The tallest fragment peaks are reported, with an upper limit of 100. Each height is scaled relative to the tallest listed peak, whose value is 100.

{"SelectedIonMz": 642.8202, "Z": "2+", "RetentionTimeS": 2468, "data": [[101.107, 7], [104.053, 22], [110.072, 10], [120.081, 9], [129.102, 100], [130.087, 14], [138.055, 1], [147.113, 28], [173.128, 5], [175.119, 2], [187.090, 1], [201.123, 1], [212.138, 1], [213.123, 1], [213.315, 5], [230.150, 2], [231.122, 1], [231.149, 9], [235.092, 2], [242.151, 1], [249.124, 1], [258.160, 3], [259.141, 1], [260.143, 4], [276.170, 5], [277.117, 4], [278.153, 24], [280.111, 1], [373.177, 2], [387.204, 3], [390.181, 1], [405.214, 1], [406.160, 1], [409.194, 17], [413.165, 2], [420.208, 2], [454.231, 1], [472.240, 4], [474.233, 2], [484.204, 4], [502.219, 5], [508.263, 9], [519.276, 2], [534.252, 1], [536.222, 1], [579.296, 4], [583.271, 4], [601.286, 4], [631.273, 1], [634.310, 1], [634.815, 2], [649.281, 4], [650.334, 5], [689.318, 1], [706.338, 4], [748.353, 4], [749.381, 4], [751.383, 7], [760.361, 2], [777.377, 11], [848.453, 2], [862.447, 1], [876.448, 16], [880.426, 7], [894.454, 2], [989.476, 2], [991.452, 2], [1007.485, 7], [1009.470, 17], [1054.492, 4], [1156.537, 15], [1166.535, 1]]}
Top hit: KFEETAAVMMK (firm)
Mods: none
Formula: C56H93N13O17S2
Theoretical neutral mass: 1283.6254 Da
Backbone bonds with an ion: 10 of 10
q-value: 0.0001
Fragment ions:
a_1 101.11
immonium M 104.05
immonium F 120.08
y_1-H2O 129.10
y_1-NH3 130.09
y_1 147.11
internal-AAV 242.15
internal-FE-CO 249.12
b_2-H2O 258.16
b_2-NH3 259.14
y_2-H2O 260.14
b_2 276.17
internal-FE 277.12
y_2 278.15
b_3-H2O 387.20
b_3 405.21
internal-FEE 406.16
y_3 409.19
y_4 508.26
b_4 534.25
y_5 579.30
p-NH3^2+ 634.31
p-NH3^2+ iso1 634.82
y_6 650.33
b_6-NH3 689.32
b_6 706.34
a_7 749.38
y_7 751.38
b_7 777.38
a_8 848.45
b_8 876.45
y_8 880.43
b_9-H2O 989.48
y_9-H2O 991.45
b_9 1007.49
y_9 1009.47
y_10 1156.54

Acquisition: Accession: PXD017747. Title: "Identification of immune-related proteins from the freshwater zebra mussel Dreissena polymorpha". Material from Dreissena polymorpha was analysed. Protease: trypsin. Data were collected on Q Exactive HF.